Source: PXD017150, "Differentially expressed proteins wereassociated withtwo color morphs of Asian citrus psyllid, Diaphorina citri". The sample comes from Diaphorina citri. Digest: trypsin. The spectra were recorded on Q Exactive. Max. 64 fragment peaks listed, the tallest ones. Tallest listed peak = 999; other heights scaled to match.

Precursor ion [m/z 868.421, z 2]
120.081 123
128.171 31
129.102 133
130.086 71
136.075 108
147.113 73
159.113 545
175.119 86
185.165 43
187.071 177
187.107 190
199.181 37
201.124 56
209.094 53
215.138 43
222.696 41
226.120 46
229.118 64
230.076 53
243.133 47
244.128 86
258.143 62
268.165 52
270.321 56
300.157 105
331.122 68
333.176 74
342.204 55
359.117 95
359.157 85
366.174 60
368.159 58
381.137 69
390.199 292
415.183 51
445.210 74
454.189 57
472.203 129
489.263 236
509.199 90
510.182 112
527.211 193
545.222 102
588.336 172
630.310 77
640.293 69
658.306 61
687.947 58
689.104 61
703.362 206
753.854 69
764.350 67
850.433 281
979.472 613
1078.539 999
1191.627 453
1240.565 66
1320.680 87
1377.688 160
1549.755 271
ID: SVGDGEIVEFDVVGGEK (0.99)
Intensity explained: 81%; Backbone bonds with an ion: 14 of 16; Taxon: Diaphorina citri; Residues the ladder does not order: S1-V2, G15-E16
Ion assignments: {"120.08": "imm. F", "129.10": "y1-H2O", "130.09": "y1-NH3", "147.11": "y1", "159.11": "a2", "187.07": "internal GE", "187.11": "b2", "201.12": "internal VE-CO", "215.14": "internal EI-CO", "226.12": "b3-H2O", "229.12": "internal VE", "230.08": "internal GDG", "243.13": "internal EI", "244.13": "b3", "258.14": "y2-H2O", "300.16": "internal GEI", "333.18": "y3", "342.20": "internal EIV", "359.12": "internal GDGE", "359.16": "b4", "390.20": "y4", "415.18": "internal DGEI", "489.26": "y5", "527.21": "b6-H2O", "545.22": "b6", "588.34": "y6", "630.31": "a7", "640.29": "b7-H2O", "658.31": "b7", "703.36": "y7", "850.43": "y8", "979.47": "y9", "1078.54": "y10", "1191.63": "y11", "1320.68": "y12", "1377.69": "y13", "1549.76": "y15"}